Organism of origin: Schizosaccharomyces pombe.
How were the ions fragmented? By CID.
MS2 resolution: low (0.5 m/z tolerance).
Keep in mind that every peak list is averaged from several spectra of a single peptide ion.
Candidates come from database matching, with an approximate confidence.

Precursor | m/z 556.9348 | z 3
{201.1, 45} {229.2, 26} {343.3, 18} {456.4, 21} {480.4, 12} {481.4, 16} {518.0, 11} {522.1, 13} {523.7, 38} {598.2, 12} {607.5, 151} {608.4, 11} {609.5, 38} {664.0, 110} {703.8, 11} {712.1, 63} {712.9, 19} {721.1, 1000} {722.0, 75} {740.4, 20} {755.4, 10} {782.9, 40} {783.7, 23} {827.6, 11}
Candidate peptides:
- DINIDRDSMESVFK - 0.99
Modifications: none; Molecular formula: C70H113N19O26S; Bond coverage: 7 of 13; Species: Schizosaccharomyces pombe
Assigned peaks:
a2: 201.1
b2: 229.2
b3: 343.3
b4: 456.4
y4: 480.4
y10++: 607.5
y5: 609.5
y11++: 664.0
y12-H2O++: 712.1
y12++: 721.1
y6: 740.4
y7: 827.6